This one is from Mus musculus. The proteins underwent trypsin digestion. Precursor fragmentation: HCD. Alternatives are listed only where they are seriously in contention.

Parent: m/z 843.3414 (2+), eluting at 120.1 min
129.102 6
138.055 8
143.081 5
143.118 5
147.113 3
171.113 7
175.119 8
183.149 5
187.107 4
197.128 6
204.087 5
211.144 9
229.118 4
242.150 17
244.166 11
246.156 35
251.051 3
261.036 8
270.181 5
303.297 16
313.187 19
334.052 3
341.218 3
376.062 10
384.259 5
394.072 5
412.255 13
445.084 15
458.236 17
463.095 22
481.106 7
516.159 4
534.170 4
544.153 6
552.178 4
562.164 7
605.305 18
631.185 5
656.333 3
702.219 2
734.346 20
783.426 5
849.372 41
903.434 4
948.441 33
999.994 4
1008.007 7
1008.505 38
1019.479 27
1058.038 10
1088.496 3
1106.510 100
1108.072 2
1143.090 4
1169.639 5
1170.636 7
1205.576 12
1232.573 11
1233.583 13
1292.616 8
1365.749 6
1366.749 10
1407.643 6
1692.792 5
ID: EC(mmts)DSVSAVDEFPDAR, probability 0.99
Modified residues: methylthio (MMTS) blocking on C2
Elemental formula: C68H104N18O28S2
Precursor mass error: -1.6 ppm
From protein: OTU domain-containing protein 4 (Otud4, B2RRE7)
Position in protein: 897-911
Organism: Mus musculus
Neutral mass: 1684.668 Da
Residues the ladder does not order: E1-C2, P12-D13
Ions assigned:
129.102 6 ?
138.055 8 ?
143.081 5 ?
143.118 5 internal AV-28
147.113 3 ?
171.113 7 internal AV
175.119 8 y1
183.149 5 ?
187.107 4 internal SV
197.128 6 ?
204.087 5 ?
211.144 9 ?
229.118 4 ?
242.150 17 ?
244.166 11 ?
246.156 35 y2
251.051 3 a2
261.036 8 b2-18
270.181 5 ?
303.297 16 ?
313.187 19 ?
334.052 3 ?
341.218 3 ?
376.062 10 b3-18
384.259 5 ?
394.072 5 b3
412.255 13 ?
445.084 15 ?
458.236 17 y4
463.095 22 b4-18
481.106 7 b4
516.159 4 ?
534.170 4 ?
544.153 6 ?
552.178 4 ?
562.164 7 b5-18
605.305 18 y5
631.185 5 ?
656.333 3 ?
702.219 2 ?
734.346 20 y6
783.426 5 ?
849.372 41 y7
903.434 4 ?
948.441 33 y8
999.994 4 ?
1008.007 7 ?
1008.505 38 ?
1019.479 27 y9
1058.038 10 ?
1088.496 3 y10-18
1106.510 100 y10
1108.072 2 ?
1143.090 4 ?
1169.639 5 ?
1170.636 7 ?
1205.576 12 y11
1232.573 11 ?
1233.583 13 ?
1292.616 8 y12
1365.749 6 ?
1366.749 10 ?
1407.643 6 y13
1692.792 5 ?